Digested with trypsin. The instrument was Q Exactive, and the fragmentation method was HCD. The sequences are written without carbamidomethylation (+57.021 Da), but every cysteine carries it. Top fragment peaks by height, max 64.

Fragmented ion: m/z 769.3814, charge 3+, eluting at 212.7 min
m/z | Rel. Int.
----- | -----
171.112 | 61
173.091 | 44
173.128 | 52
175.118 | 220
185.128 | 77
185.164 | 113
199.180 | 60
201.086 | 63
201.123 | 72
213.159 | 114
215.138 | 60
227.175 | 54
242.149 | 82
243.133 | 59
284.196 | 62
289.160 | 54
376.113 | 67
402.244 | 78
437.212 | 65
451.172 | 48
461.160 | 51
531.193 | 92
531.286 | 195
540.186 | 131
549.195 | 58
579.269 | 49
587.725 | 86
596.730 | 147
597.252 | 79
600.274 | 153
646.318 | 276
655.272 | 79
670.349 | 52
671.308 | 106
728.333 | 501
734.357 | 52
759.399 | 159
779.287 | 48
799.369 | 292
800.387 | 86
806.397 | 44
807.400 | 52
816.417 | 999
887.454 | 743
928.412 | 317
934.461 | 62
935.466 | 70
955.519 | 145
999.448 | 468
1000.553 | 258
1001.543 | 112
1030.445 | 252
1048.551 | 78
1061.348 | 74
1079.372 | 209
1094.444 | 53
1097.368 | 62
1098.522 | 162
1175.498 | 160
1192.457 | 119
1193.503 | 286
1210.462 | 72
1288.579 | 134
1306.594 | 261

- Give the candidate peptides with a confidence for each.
  LVAGGTGPM[Oxidation]DDYLIAGLDEINR
Match confidence: 90%
Alternative assignments: LVAGGTGP[Oxidation]MDDYLIAGLDEINR, probability 5%

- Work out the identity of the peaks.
  171.11 → int VA
175.12 → y1
185.13 → int IA
185.16 → a2
199.18 → int LI-CO
213.16 → b2
215.14 → int EI-CO
227.18 → int LI
242.15 → int IAG
243.13 → int EI
284.20 → b3
289.16 → y2
402.24 → y3
531.29 → y4
646.32 → y5
759.40 → y6
800.39 → b9
816.42 → y7
887.45 → y8
1030.45 → b11
1175.50 → b12-H2O
1193.50 → b12
1288.58 → b13-H2O
1306.59 → b13

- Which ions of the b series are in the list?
  b2, b3, b9, b11, b12 and b13.

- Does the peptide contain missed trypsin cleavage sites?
  Zero.

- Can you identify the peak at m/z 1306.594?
  m/z 1306.594 = b13; the first 13 residues (LVAGGTGPMDDYL), charge 1+.

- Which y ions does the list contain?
  y1, y2, y3, y4, y5, y6, y7 and y8.